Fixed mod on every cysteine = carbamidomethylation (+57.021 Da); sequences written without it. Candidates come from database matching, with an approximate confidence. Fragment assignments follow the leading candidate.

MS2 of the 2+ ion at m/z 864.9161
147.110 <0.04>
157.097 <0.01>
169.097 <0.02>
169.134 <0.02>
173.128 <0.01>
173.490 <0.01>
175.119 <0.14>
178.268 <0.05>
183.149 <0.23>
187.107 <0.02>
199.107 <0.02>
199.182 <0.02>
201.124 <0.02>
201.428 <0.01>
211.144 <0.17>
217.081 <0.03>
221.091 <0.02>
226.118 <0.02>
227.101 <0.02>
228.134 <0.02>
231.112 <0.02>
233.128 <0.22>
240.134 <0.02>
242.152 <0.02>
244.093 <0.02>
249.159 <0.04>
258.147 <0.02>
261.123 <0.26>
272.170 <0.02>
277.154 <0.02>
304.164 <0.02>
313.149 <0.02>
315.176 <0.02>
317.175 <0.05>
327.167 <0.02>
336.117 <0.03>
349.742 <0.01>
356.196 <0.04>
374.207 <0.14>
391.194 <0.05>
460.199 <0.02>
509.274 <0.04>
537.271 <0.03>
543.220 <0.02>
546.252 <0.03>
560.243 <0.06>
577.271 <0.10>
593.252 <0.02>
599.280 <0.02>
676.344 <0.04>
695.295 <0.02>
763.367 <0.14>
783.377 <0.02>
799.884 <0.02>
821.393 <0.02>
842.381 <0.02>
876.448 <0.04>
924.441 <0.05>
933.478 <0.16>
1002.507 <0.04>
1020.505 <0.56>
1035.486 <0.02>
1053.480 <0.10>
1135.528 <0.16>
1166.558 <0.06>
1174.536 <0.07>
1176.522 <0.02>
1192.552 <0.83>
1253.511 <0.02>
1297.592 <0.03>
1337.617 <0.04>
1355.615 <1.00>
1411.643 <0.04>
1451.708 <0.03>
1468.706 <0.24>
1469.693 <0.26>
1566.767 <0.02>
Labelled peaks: {"y12": 1355.615, "y11": 1192.552, "y9": 1020.505, "b2": 261.123, "y13": 1468.706, "int(PL-CO)": 183.149, "a2": 233.128, "int(PL)": 211.144, "y10": 1135.528, "y8": 933.478, "b3": 374.207, "y1": 175.119, "y6": 763.367, "y4": 577.271, "b10": 1053.480, "y11-H2O": 1174.536, "y4-NH3": 560.243, "y3": 391.194, "y7": 876.448, "y12-H2O": 1337.617, "a4": 509.274, "y5": 676.344, "b3-H2O": 356.196, "int(LY-CO)": 249.159, "y9-H2O": 1002.507, "b4": 537.271, "int(SE)": 217.081, "int(PLYGD)": 546.252, "int(YGD)": 336.117, "b10-H2O": 1035.486, "int(YG)": 221.091, "int(LS)": 201.124, "y14^2+": 783.377, "int(LY)": 277.154, "int(SV)": 187.107, "y2": 304.164, "int(SV-H2O)": 169.097, "int(LS-CO)": 173.128}
Sequences that fit: {"YPLYGDSGLSVWSER": "almost certain, 99%"}
Modified residues: none
Monoisotopic mass: 1727.8155 Da
Cleavages seen: 14 of 14
Neutral mass: 1727.818 Da
Order not shown by the fragments: none

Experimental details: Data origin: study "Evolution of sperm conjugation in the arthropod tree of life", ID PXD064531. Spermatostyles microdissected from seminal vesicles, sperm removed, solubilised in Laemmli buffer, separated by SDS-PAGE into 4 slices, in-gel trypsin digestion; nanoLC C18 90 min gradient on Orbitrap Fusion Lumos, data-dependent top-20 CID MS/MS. Experimental condition: organism: Cuerna striata; material: spermatostyles (pooled from several males); extract: SDS-PAGE gel slice, in-gel tryptic digest; fraction: gel slice 4. Enzymatic digestion was performed using trypsin. Acquisition instrument: Orbitrap Fusion Lumos.